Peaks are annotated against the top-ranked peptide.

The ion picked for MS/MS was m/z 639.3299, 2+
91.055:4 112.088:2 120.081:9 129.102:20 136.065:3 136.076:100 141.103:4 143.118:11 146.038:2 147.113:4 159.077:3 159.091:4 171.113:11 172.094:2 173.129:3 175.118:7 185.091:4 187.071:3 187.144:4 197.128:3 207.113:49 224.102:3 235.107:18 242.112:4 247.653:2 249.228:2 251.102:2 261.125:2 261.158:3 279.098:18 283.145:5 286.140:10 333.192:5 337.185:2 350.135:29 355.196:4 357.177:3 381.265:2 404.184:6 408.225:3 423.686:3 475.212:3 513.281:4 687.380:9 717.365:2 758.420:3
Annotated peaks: 129.102 = y1-H2O; 136.076 = imm. Y; 143.118 = AV-CO internal; 147.113 = y1; 159.077 = DA-CO internal; 159.091 = imm. W; 171.113 = AV internal; 187.071 = DA internal; 207.113 = a2; 224.102 = PGS-H2O internal; 235.107 = b2; 242.112 = PGS internal; 251.102 = YD-CO internal; 279.098 = YD internal; 286.140 = DAV internal; 333.192 = y2; 350.135 = b3; 355.196 = PGSL internal; 357.177 = DAVA internal; 687.380 = y6; 758.420 = y7
Top candidate: AYDAVAPGSLWK - 99%
Backbone bonds with an ion: 6 of 11
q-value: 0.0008
Organism: Priestia megaterium
Precursor neutral mass: 1276.645 Da

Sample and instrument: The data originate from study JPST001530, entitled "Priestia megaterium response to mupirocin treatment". Material from Priestia megaterium NBRC 15308 = ATCC 14581 was analysed. The sample: strain: NBRC 15308 (ATCC 14581). Protease for the digest: trypsin. The instrument used was Q Exactive.